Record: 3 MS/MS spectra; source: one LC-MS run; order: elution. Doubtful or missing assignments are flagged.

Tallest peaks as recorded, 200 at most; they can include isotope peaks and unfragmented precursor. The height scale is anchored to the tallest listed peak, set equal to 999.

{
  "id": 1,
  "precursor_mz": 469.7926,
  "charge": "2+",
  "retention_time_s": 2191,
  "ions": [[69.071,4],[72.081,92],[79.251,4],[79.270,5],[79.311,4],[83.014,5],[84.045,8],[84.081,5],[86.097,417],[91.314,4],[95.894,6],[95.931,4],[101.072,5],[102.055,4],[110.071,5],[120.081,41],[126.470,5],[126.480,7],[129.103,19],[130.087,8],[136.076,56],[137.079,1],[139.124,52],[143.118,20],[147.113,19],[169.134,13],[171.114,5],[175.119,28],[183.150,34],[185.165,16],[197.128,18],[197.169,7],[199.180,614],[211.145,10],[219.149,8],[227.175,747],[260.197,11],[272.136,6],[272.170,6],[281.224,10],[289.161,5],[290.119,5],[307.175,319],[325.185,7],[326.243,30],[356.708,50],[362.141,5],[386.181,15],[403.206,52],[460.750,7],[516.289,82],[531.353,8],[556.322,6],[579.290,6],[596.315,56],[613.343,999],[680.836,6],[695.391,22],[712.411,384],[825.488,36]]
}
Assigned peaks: none made
Best candidate: no peptide assigned
Measured neutral mass: 937.571 Da

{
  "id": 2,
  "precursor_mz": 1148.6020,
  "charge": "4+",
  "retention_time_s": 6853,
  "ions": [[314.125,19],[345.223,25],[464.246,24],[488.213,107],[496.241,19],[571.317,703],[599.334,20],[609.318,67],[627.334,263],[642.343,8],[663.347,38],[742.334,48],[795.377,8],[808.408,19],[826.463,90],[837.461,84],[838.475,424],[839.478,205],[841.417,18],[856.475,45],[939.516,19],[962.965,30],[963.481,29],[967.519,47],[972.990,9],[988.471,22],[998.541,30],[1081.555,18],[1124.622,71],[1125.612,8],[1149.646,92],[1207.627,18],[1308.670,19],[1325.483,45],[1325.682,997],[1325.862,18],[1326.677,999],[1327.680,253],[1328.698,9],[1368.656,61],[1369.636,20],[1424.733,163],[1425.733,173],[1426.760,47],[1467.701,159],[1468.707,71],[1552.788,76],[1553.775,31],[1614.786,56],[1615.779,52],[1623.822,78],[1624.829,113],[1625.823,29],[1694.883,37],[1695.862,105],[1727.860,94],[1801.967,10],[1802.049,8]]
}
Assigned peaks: none made
Best candidate: unassigned
Measured neutral mass: 4590.379 Da

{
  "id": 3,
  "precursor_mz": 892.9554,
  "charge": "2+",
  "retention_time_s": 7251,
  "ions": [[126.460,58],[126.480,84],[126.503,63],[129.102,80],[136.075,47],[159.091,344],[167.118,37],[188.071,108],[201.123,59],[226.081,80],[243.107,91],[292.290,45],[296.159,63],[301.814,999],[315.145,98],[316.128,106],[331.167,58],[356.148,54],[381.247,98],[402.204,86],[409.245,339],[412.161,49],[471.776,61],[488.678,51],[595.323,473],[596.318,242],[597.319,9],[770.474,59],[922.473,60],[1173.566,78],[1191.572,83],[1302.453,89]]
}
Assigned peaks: none made
Best candidate: unassigned
Measured neutral mass: 1783.896 Da

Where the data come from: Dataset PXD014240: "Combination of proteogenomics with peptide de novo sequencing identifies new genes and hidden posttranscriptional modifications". Organism of origin: Sordaria macrospora. Recorded for this sample: strain: R19027 (wild type); genotype: wild type; genome: PRJNA391581; material: mycelium; time: 7 days; medium: BMM liquid medium; method: trypsin digestion, pH 8. Cleavage enzyme: trypsin.